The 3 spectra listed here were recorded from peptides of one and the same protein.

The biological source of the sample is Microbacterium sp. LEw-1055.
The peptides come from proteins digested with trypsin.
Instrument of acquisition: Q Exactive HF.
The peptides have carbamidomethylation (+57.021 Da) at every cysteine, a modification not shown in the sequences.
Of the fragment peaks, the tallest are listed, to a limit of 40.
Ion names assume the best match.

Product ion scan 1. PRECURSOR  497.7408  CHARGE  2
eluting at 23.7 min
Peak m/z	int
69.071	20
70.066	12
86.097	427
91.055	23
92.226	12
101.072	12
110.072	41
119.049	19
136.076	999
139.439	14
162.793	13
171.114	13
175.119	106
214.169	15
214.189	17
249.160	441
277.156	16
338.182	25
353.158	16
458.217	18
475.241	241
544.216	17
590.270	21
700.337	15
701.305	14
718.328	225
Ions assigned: 175.119 = y1, 338.182 = y2, 475.241 = y3, 590.270 = y4, 718.328 = y6, 277.156 = b2, 458.217 = y3-NH3, 701.305 = y6-NH3, 249.160 = a2, 171.114 = int IG, 86.097 = imm L/I, 110.072 = imm H, 136.076 = imm Y
Best match: YIGADHYR (99%)

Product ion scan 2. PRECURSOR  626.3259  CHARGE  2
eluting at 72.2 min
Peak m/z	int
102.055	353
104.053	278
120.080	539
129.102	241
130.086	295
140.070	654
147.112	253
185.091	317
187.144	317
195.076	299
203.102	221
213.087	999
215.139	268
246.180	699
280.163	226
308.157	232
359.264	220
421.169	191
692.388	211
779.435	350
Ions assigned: 147.112 = y1, 246.180 = y2, 359.264 = y3, 692.388 = y6, 779.435 = y7, 129.102 = y1-H2O, 130.086 = y1-NH3, 213.087 = b2-H2O, 102.055 = a1, 203.102 = a2, 187.144 = int TI-CO, 215.139 = int TI, 421.169 = int SFDA, 120.080 = imm F
Best match: ETIESFDAIVK (99%)

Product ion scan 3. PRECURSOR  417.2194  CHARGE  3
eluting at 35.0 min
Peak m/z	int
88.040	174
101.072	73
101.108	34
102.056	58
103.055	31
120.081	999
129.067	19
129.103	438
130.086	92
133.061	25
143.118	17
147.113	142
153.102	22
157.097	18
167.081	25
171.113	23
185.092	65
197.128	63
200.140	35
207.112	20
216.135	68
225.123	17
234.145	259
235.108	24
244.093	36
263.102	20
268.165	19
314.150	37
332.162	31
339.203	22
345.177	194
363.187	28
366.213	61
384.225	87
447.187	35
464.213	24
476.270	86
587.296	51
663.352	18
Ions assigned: 147.113 = y1, 234.145 = y2, 363.187 = y3, 476.270 = y4, 200.140 = b2, 384.225 = b4, 129.103 = y1-H2O, 130.086 = y1-NH3, 216.135 = y2-H2O, 345.177 = y3-H2O, 366.213 = b4-H2O, 101.108 = a1, 157.097 = int PS-CO, 167.081 = int PS-H2O, 185.092 = int PS, 207.112 = int SF-CO, 235.108 = int SF, 244.093 = int DQ, 263.102 = int FD, 314.150 = int PSF-H2O, 332.162 = int PSF, 447.187 = int PSFD, 88.040 = imm D, 101.072 = imm Q, 102.056 = imm E, 120.081 = imm F
Best match: KAPSFDQLESK (99%)

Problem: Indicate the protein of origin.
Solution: ATP synthase subunit beta (atpD, A0A4Y3QHD2, Microbacterium testaceum).

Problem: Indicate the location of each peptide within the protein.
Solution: KAPSFDQLESK (129-139), YIGADHYR (366-373), ETIESFDAIVK (440-450).

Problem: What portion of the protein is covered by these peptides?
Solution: The sequence coverage is 30 of 482 residues, equal to 6%.